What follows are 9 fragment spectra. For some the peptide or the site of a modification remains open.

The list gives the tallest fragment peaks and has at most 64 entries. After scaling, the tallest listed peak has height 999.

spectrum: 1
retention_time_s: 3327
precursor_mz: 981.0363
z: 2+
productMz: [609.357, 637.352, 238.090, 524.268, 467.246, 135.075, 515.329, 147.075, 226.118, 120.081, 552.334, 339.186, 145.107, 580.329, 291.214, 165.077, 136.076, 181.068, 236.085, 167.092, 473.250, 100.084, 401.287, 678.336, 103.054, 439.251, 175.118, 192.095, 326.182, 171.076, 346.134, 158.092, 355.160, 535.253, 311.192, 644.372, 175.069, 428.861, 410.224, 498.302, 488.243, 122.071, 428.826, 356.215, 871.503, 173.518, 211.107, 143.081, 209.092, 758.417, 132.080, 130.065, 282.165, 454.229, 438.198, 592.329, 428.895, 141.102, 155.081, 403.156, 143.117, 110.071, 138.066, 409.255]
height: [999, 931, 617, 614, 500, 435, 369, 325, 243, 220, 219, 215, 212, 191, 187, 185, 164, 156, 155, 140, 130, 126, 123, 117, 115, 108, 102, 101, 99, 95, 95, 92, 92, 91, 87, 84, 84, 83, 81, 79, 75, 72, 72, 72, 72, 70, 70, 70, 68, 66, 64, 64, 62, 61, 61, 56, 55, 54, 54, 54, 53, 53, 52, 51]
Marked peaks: 175.118: y1, 401.287: y3, 515.329: y4, 644.372: y5, 758.417: y6, 871.503: y7, 339.186: b1, 467.246: b2, 524.268: b3, 637.352: b4, 158.092: y1-NH3, 498.302: y4-NH3, 311.192: a1, 439.251: a2, 609.357: a4, 355.160: internal PQE, 454.229: internal PQEV, 110.071: H immonium
Putative IDs:
* [iTRAQ4plex]-H[Carbamidomethyl]QGLPQEVLNENLLR (0.70)
* other (0.30)

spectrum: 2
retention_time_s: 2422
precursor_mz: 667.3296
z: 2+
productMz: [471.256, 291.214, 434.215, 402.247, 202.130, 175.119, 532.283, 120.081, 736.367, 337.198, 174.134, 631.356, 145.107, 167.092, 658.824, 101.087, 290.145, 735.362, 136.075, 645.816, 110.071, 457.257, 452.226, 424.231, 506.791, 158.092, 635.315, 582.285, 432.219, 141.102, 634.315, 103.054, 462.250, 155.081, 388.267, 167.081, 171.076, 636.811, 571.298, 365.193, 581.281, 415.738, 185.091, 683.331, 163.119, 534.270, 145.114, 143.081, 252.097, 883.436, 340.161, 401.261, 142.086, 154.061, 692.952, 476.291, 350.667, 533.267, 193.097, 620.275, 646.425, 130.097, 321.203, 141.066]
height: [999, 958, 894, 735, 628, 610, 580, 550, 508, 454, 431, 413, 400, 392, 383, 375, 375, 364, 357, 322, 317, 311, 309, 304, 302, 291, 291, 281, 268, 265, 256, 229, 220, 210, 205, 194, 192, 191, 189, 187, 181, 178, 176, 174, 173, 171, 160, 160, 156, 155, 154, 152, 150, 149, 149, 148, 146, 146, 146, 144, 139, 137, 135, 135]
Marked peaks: 175.119: y1, 432.219: y3, 533.267: y4, 634.315: y5, 735.362: y6, 202.130: b1, 365.193: b2, 452.226: b3, 158.092: y1-NH3, 434.215: b3-H2O, 581.281: b4-H2O, 174.134: a1, 337.198: a2, 424.231: a3, 120.081: F immonium, 136.075: Y immonium, 145.107: intact tag
Putative IDs:
* [iTRAQ4plex]-GYSFTTTAE[Carbamidomethyl]R (0.75)
* other (0.25)

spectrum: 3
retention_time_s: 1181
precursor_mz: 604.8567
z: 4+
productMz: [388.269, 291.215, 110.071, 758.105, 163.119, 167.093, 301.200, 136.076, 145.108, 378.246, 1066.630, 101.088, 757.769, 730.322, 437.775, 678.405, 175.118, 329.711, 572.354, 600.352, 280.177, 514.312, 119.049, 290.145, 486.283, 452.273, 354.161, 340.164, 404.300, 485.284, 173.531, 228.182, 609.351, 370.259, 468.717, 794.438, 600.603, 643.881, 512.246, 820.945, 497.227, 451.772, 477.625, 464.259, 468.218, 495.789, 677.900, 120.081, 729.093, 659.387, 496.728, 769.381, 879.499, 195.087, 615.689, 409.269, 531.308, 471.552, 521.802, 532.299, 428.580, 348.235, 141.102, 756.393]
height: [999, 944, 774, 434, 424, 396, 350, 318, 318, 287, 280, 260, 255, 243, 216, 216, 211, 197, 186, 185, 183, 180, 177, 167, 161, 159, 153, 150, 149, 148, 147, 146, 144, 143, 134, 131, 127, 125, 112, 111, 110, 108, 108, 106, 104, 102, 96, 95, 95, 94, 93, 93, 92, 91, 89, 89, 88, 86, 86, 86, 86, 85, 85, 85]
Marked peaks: 291.215: y1, 388.269: y2, 572.354: y4, 659.387: y5, 677.900: y10++, 452.273: y10+++, 329.711: b4++, 451.772: b6++, 370.259: y2-H2O, 486.283: b7-H2O++, 521.802: b8-H2O++, 120.081: F immonium, 145.108: intact tag, 678.405: y10++ M+1
Putative IDs:
* [iTRAQ4plex]-SGPK[iTRAQ4plex]PFSAPK[iTRAQ4plex]PQTSPSPK[iTRAQ4plex] as its M+2 isotope (0.80)
* other (0.20)

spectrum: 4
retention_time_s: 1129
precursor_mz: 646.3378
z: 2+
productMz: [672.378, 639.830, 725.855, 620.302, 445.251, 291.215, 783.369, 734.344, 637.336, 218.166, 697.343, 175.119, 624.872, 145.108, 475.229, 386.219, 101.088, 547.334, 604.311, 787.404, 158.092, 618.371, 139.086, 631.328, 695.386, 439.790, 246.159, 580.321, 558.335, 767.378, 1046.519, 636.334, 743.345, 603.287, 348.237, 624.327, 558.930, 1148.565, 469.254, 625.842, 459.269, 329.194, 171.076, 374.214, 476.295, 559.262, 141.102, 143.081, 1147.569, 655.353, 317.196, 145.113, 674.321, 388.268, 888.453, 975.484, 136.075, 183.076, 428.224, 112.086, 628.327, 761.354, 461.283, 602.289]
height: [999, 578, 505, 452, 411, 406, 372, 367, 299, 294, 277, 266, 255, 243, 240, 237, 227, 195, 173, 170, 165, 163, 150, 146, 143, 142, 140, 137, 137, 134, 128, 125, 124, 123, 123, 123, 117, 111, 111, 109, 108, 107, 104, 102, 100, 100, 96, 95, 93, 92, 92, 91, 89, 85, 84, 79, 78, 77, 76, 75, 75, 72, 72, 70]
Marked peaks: 175.119: y1, 374.214: y3, 445.251: y4, 558.335: y5, 672.378: y6, 787.404: y7, 888.453: y8, 975.484: y9, 246.159: b1, 317.196: b2, 620.302: b5, 734.344: b6, 1046.519: b9, 158.092: y1-NH3, 428.224: y4-NH3, 655.353: y6-NH3, 386.219: b3-H2O, 602.289: b5-H2O, 637.336: prec-H2O++, 112.086: R-NH3 immonium, 145.108: intact tag
Putative IDs:
* [iTRAQ4plex]-TASTN[Deamidated]NIAQAR (0.99)

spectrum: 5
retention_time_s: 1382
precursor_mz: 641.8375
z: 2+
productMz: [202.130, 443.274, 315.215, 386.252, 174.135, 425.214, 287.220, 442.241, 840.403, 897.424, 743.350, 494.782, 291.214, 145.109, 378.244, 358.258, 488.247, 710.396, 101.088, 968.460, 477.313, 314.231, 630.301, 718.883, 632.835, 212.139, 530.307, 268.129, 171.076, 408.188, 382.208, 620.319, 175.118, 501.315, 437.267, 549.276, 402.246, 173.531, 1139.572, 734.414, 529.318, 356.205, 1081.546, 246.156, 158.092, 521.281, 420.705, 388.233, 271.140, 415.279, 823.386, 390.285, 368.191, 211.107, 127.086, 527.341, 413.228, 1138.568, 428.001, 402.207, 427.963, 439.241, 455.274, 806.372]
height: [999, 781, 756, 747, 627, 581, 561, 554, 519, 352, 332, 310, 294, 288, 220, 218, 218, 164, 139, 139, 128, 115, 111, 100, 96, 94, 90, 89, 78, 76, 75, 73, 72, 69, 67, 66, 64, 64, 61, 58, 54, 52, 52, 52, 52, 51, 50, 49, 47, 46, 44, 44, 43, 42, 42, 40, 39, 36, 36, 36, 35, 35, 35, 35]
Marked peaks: 175.118: y1, 442.241: y4, 630.301: y6, 743.350: y7, 840.403: y8, 420.705: y8++, 897.424: y9, 968.460: y10, 1081.546: y11, 202.130: b1, 315.215: b2, 386.252: b3, 443.274: b4, 710.396: b7, 158.092: y1-NH3, 271.140: y2-NH3, 425.214: y4-NH3, 174.135: a1, 287.220: a2, 358.258: a3, 415.279: a4, 632.835: prec-H2O++, 171.076: internal P[Oxidation]G, 211.107: internal PP[Oxidation], 268.129: internal GPP[Oxidation], 145.109: intact tag
Putative IDs:
* [iTRAQ4plex]-GLAGPP[Oxidation]GMPGP[Oxidation]R (0.40)
* [iTRAQ4plex]-GLAGPP[Oxidation]GMP[Oxidation]GPR (0.30)
* other (0.30)

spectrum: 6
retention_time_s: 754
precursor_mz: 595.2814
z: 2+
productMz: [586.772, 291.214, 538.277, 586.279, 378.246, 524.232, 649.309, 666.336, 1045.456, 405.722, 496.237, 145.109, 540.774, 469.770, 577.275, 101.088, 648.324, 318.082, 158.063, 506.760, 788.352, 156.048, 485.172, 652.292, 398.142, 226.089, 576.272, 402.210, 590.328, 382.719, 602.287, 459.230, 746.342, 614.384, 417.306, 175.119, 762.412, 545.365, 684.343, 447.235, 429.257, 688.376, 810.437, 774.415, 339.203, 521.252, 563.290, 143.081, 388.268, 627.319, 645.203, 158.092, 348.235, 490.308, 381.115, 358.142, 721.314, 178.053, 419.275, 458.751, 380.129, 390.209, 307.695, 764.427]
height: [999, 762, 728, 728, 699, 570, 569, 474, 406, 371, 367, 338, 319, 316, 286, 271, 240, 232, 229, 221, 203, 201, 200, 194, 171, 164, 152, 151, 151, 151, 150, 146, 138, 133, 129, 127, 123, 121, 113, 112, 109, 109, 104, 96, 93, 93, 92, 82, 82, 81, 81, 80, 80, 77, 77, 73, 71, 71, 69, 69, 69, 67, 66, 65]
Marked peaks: 175.119: y1, 447.235: y4, 576.272: y5, 788.352: y7, 402.210: b2, 158.092: y1-NH3, 586.279: prec-H2O++, 586.772: prec-NH3++, 145.109: intact tag
Putative IDs:
* [iTRAQ4plex]-AE[Carbamidomethyl]PDESNAR (0.60)
* other (0.40)

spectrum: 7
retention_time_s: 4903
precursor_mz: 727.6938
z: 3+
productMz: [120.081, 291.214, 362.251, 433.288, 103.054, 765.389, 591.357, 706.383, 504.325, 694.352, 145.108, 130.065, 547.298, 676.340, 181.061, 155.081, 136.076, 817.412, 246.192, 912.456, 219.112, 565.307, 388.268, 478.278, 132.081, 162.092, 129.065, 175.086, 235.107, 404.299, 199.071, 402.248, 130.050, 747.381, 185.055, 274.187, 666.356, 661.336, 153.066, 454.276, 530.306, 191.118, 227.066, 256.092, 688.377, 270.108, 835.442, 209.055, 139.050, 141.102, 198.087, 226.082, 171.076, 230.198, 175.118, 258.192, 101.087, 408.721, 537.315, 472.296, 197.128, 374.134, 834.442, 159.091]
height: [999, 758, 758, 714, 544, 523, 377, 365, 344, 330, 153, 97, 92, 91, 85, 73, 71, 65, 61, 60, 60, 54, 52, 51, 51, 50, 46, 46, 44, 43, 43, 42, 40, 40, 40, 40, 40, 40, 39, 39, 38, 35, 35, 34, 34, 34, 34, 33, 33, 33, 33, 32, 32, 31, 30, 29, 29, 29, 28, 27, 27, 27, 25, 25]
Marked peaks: 291.214: y1, 362.251: y2, 433.288: y3, 504.325: y4, 591.357: y5, 706.383: y6, 834.442: y7, 258.192: b1, 478.278: b3, 565.307: b4, 694.352: b5, 765.389: b6, 912.456: b7, 274.187: y1-NH3, 688.377: y6-H2O, 817.412: y7-NH3, 408.721: y7-H2O++, 547.298: b4-H2O, 676.340: b5-H2O, 747.381: b6-H2O, 230.198: a1, 537.315: a4, 666.356: a5, 191.118: internal AF-CO, 219.112: internal AF, 120.081: F immonium, 136.076: Y immonium, 145.108: intact tag, 835.442: y7 M+1
Putative IDs:
* [iTRAQ4plex]-LYGSEAFATDFQDSAAAK[iTRAQ4plex] as its M+1 isotope (0.98)

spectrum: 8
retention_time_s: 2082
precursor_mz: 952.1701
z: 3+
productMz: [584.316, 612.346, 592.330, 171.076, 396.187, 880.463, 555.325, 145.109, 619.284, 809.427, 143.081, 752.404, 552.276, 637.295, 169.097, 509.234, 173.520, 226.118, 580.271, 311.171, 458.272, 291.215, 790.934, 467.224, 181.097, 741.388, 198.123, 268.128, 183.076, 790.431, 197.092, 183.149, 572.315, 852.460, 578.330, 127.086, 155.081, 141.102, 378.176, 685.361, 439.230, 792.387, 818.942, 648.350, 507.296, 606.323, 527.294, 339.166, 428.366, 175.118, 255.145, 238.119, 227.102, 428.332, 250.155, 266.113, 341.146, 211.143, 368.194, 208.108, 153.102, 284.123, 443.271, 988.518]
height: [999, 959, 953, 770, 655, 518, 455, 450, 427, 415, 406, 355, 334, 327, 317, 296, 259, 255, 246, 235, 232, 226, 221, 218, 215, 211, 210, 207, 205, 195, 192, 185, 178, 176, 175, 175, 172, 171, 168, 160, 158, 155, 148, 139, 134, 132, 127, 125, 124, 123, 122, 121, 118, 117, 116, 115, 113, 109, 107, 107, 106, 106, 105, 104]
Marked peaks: 175.118: y1, 458.272: y4, 555.325: y5, 612.346: y6, 741.388: y7, 507.296: y8++, 592.330: y10++, 685.361: y12++, 790.431: y14++, 818.942: y15++, 527.294: b4, 584.316: b5, 752.404: b7, 809.427: b8, 880.463: b9, 226.118: internal GPA, 268.128: internal P[Oxidation]GP, 284.123: internal GP[Oxidation]P[Oxidation], 339.166: internal P[Oxidation]GPA, 341.146: internal GP[Oxidation]P[Oxidation]G, 396.187: internal P[Oxidation]GPAG, 443.271: internal P[Oxidation]GK[iTRAQ4plex], 467.224: internal P[Oxidation]GPAGA, 509.234: internal P[Oxidation]P[Oxidation]GPAG, 572.315: internal EP[Oxidation]GK[iTRAQ4plex], 145.109: intact tag, 790.934: y14++ M+1
Putative IDs:
* [iTRAQ4plex]-VGP[Oxidation]P[Oxidation]GPAGAP[Oxidation]GPAGPLGEP[Oxidation]GK[iTRAQ4plex]EGPP[Oxidation]GLR (0.65)
* other (0.35)

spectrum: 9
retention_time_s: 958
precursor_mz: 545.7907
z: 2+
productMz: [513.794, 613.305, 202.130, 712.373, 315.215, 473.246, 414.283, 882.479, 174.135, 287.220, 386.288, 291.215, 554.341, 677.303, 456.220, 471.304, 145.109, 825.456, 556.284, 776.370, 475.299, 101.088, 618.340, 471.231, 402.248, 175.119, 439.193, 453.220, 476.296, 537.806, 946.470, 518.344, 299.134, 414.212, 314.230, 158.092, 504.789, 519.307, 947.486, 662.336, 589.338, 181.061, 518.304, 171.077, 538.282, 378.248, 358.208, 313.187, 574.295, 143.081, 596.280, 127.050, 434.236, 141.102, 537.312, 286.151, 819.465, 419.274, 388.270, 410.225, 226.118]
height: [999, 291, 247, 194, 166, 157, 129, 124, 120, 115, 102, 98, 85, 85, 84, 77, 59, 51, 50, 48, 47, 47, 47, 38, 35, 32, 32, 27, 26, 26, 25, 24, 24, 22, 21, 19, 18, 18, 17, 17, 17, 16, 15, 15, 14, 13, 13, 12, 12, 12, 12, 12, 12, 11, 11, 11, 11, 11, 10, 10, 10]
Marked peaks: 175.119: y1, 473.246: y4, 677.303: y6, 776.370: y7, 202.130: b1, 315.215: b2, 414.283: b3, 471.304: b4, 618.340: b5, 158.092: y1-NH3, 286.151: y2-NH3, 456.220: y4-NH3, 556.284: y5-CH4SO, 613.305: y6-CH4SO, 712.373: y7-CH4SO, 825.456: y8-CH4SO, 554.341: b5-CH4SO, 174.135: a1, 287.220: a2, 386.288: a3, 513.794: prec-CH4SO++, 299.134: internal P[Oxidation]GQ, 145.109: intact tag
Putative IDs:
* [iTRAQ4plex]-GIVGM[Oxidation]P[Oxidation]GQR (0.70)
* other (0.30)

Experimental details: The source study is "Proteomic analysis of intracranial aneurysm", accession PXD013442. Origin (species): Homo sapiens. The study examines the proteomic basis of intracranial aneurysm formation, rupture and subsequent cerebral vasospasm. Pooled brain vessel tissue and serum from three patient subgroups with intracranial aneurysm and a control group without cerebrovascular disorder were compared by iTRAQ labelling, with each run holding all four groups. Experimental condition: material: brain vessel tissue; groups in itraq mix: control and three intracranial aneurysm subgroups (pooled). Digestion enzyme: trypsin. Fragmentation: HCD; instrument: LTQ Orbitrap.